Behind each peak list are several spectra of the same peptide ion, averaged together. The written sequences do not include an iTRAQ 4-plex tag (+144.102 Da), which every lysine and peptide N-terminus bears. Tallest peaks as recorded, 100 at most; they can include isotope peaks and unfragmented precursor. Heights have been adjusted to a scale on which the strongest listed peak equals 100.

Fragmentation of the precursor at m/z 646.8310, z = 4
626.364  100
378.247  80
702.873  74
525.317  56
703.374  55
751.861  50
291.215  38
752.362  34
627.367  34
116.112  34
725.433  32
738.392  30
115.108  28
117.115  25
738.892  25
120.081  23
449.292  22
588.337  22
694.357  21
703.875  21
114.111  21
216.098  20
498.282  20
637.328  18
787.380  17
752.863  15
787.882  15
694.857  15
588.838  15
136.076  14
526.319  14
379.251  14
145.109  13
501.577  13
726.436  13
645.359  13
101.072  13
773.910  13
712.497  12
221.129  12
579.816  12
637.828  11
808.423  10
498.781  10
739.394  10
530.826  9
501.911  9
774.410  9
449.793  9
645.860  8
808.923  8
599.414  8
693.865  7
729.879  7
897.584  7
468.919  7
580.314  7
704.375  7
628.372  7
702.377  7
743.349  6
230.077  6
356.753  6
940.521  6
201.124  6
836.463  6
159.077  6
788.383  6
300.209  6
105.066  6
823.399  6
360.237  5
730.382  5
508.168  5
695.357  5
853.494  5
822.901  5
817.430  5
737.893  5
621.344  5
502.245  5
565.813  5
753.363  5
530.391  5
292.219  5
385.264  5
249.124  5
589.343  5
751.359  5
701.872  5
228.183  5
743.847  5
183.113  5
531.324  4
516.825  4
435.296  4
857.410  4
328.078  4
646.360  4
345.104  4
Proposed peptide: KLS(ph)IGQYDNDAASQVTFSK, probability 0.99
Chemical formula: C102[13C]9H179N27[15N]3O38P
Calculated mass: 2583.2947 Da
Source protein: Tensin-3 (Tns3, Q5SSZ5)
Protein positions: 767-785
Order not fixed by the main ion series: K1-L2, S3-Q6, N9-D10
Annotated peaks: 291.215 (y1) | 378.247 (y2) | 525.317 (y3) | 626.364 (y4) | 725.433 (y5) | 853.494 (y6) | 940.521 (y7) | 530.391 (b2) | 498.282 (b6^2+) | 579.816 (b7^2+) | 637.328 (b8^2+) | 751.861 (b10^2+) | 787.380 (b11^2+) | 822.901 (b12^2+) | 360.237 (y2-18) | 836.463 (y6-17) | 599.414 (b3-98) | 300.209 (b3-98^2+) | 712.497 (b4-98) | 356.753 (b4-98^2+) | 385.264 (b5-98^2+) | 897.584 (b6-98) | 449.292 (b6-98^2+) | 530.826 (b7-98^2+) | 588.337 (b8-98^2+) | 702.873 (b10-98^2+) | 743.349 (b10-17^2+) | 738.392 (b11-98^2+) | 773.910 (b12-98^2+) | 817.430 (b13-98^2+) | 857.410 (b13-18^2+) | 159.077 (internal-AS) | 183.113 (internal-VT-18) | 201.124 (internal-VT) | 216.098 (internal-SQ) | 221.129 (internal-TF-28) | 230.077 (internal-DN) | 249.124 (internal-TF) | 345.104 (internal-DND) | 508.168 (internal-YDND) | 101.072 (imm Q) | 120.081 (imm F) | 136.076 (imm Y) | 145.109 (whole tag) | 114.111 (tag reporter) | 115.108 (tag reporter) | 116.112 (tag reporter) | 117.115 (tag reporter) | 292.219 (y1 isotope) | 379.251 (y2 isotope) | 449.793 (b6-98^2+ isotope) | 498.781 (b6^2+ isotope) | 526.319 (y3 isotope) | 531.324 (b7-98^2+ isotope) | 580.314 (b7^2+ isotope) | 588.838 (b8-98^2+ isotope) | 589.343 (b8-98^2+ 2nd isotope) | 627.367 (y4 isotope) | 628.372 (y4 2nd isotope) | 637.828 (b8^2+ isotope) | 703.374 (b10-98^2+ isotope) | 703.875 (b10-98^2+ 2nd isotope) | 704.375 (b10-98^2+ 3rd isotope) | 726.436 (y5 isotope) | 738.892 (b11-98^2+ isotope) | 739.394 (b11-98^2+ 2nd isotope) | 743.847 (b10-17^2+ isotope) | 752.362 (b10^2+ isotope) | 752.863 (b10^2+ 2nd isotope) | 753.363 (b10^2+ 3rd isotope) | 774.410 (b12-98^2+ isotope) | 787.882 (b11^2+ isotope) | 788.383 (b11^2+ 2nd isotope) | 823.399 (b12^2+ isotope)

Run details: Derived from Mus musculus. Fragmentation | HCD.